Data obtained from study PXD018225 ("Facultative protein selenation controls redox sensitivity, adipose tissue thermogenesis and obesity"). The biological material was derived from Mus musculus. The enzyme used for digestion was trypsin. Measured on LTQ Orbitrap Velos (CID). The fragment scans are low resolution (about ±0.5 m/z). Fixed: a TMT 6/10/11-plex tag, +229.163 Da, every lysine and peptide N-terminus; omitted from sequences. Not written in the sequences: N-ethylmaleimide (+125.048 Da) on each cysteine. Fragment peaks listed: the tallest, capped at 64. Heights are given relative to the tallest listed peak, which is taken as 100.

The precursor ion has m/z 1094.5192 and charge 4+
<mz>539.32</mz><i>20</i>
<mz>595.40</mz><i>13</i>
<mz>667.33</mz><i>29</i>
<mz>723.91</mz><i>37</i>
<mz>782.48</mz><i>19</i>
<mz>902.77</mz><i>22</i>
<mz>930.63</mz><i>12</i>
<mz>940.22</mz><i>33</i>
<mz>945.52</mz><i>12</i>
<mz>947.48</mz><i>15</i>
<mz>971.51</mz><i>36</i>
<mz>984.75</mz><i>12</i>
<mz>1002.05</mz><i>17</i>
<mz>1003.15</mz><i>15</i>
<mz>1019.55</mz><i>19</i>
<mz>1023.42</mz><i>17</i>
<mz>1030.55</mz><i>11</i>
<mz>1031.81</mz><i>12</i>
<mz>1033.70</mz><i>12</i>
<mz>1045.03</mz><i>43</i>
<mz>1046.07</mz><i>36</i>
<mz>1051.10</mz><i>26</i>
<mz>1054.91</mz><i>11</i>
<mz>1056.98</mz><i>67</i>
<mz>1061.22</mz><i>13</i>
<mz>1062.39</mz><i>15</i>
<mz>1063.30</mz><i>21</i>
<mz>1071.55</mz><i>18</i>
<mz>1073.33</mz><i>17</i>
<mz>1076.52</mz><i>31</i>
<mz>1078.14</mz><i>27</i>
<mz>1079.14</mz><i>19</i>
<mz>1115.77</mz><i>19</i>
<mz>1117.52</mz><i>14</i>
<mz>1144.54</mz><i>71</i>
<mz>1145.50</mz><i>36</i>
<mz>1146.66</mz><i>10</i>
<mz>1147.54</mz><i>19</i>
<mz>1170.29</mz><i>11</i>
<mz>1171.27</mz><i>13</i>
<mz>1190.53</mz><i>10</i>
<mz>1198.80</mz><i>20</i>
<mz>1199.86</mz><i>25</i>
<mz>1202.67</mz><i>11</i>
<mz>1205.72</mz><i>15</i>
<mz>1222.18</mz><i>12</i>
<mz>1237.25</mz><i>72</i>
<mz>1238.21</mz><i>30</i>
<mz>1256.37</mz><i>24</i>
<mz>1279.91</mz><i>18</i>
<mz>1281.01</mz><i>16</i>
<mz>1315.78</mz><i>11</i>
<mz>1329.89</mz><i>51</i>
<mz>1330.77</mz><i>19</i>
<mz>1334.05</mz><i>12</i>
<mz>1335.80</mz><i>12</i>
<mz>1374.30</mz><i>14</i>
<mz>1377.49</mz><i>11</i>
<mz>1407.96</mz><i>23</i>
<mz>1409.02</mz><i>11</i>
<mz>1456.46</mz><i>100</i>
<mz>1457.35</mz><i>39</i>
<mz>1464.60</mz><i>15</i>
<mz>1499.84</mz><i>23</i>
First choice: SQEDEEEISTSPGVSEFVSDAFDTCSLNQEDLRK (prob. 90%)
Explained intensity: 20%
Bonds covered: 6 of 33
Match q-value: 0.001
Protein: Synapse-associated protein 1 (Syap1, Q9D5V6)
Species: Mus musculus
Precursor neutral mass: 4374.048 Da
Residues whose order the peaks leave open: S1-E6, I8-T10, G13-V14, S15-K34
What each peak is:
<mz>539.32</mz><i>20</i> <?>
<mz>595.40</mz><i>13</i> <?>
<mz>667.33</mz><i>29</i> <?>
<mz>723.91</mz><i>37</i> <?>
<mz>782.48</mz><i>19</i> <?>
<mz>902.77</mz><i>22</i> <?>
<mz>930.63</mz><i>12</i> <?>
<mz>940.22</mz><i>33</i> <?>
<mz>945.52</mz><i>12</i> <?>
<mz>947.48</mz><i>15</i> <b_6>
<mz>971.51</mz><i>36</i> <y_23^3>
<mz>984.75</mz><i>12</i> <?>
<mz>1002.05</mz><i>17</i> <?>
<mz>1003.15</mz><i>15</i> <?>
<mz>1019.55</mz><i>19</i> <?>
<mz>1023.42</mz><i>17</i> <?>
<mz>1030.55</mz><i>11</i> <?>
<mz>1031.81</mz><i>12</i> <?>
<mz>1033.70</mz><i>12</i> <?>
<mz>1045.03</mz><i>43</i> <?>
<mz>1046.07</mz><i>36</i> <?>
<mz>1051.10</mz><i>26</i> <?>
<mz>1054.91</mz><i>11</i> <?>
<mz>1056.98</mz><i>67</i> <?>
<mz>1061.22</mz><i>13</i> <?>
<mz>1062.39</mz><i>15</i> <?>
<mz>1063.30</mz><i>21</i> <?>
<mz>1071.55</mz><i>18</i> <?>
<mz>1073.33</mz><i>17</i> <?>
<mz>1076.52</mz><i>31</i> <b_7>
<mz>1078.14</mz><i>27</i> <?>
<mz>1079.14</mz><i>19</i> <?>
<mz>1115.77</mz><i>19</i> <?>
<mz>1117.52</mz><i>14</i> <?>
<mz>1144.54</mz><i>71</i> <?>
<mz>1145.50</mz><i>36</i> <?>
<mz>1146.66</mz><i>10</i> <?>
<mz>1147.54</mz><i>19</i> <?>
<mz>1170.29</mz><i>11</i> <?>
<mz>1171.27</mz><i>13</i> <?>
<mz>1190.53</mz><i>10</i> <?>
<mz>1198.80</mz><i>20</i> <?>
<mz>1199.86</mz><i>25</i> <?>
<mz>1202.67</mz><i>11</i> <?>
<mz>1205.72</mz><i>15</i> <?>
<mz>1222.18</mz><i>12</i> <?>
<mz>1237.25</mz><i>72</i> <?>
<mz>1238.21</mz><i>30</i> <?>
<mz>1256.37</mz><i>24</i> <?>
<mz>1279.91</mz><i>18</i> <?>
<mz>1281.01</mz><i>16</i> <?>
<mz>1315.78</mz><i>11</i> <?>
<mz>1329.89</mz><i>51</i> <y_20^2>
<mz>1330.77</mz><i>19</i> <?>
<mz>1334.05</mz><i>12</i> <?>
<mz>1335.80</mz><i>12</i> <?>
<mz>1374.30</mz><i>14</i> <?>
<mz>1377.49</mz><i>11</i> <b_10>
<mz>1407.96</mz><i>23</i> <y_22^2>
<mz>1409.02</mz><i>11</i> <?>
<mz>1456.46</mz><i>100</i> <y_23^2>
<mz>1457.35</mz><i>39</i> <?>
<mz>1464.60</mz><i>15</i> <b_11>
<mz>1499.84</mz><i>23</i> <y_24^2>